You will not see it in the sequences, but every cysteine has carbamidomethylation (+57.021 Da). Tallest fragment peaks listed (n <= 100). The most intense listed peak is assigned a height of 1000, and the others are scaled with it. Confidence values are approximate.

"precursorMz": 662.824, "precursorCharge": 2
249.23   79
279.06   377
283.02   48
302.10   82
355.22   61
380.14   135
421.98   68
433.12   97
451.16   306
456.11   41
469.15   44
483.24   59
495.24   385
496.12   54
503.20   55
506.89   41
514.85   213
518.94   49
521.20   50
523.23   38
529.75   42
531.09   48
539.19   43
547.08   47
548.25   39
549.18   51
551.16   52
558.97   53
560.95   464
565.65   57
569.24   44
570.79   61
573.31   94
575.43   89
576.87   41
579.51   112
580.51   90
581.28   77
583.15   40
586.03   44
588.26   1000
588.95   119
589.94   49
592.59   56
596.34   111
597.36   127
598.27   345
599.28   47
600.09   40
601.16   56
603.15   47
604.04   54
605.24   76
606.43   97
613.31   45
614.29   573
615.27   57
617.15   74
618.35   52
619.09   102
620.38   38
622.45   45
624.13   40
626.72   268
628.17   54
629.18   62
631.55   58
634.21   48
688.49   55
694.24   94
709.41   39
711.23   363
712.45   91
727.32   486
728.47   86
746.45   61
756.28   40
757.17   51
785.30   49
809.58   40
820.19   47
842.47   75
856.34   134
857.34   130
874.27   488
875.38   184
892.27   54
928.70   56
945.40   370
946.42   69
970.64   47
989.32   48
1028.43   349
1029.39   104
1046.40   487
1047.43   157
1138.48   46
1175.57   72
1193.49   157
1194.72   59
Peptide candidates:
1) DAPANELYATFL: very high, 99%
Molecular formula: C61H89N13O20; Share of listed intensity explained: 45%; Cleavages seen: 8 of 11; Measured neutral mass: 1323.633 Da
Fragment assignments:
279.06	y2
380.14	y3
451.16	y4
614.29	y5
727.32	y6
856.34	y7
1138.48	y10
469.15	b5
598.27	b6
711.23	b7
874.27	b8
945.40	b9
1046.40	b10
1193.49	b11
433.12	y4-H2O
709.41	y6-H2O
694.24	b7-NH3
1028.43	b10-H2O
599.28	b6 13C
615.27	y5 13C
728.47	y6 13C
875.38	b8 13C
946.42	b9 13C
1047.43	b10 13C

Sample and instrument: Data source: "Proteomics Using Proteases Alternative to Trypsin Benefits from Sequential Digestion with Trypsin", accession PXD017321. Sample source (organism): Schizosaccharomyces pombe OY26. The study compares proteases alternative to trypsin (elastase, AspN, GluC, chymotrypsin, proteinase K), alone or in sequential digestion with trypsin, for protein identification and sequence coverage in fission yeast whole cell lysates. The runs deposited here are replicate digests of one lysate with AspN or GluC. Sample details: strain: oy26; material: whole cell lysate; extract: in-gel digest with AspN. The protease here was Asp-N. Peptides were fragmented with CID and the spectra were recorded on LTQ Orbitrap Elite. MS2 resolution: low (0.5 m/z tolerance).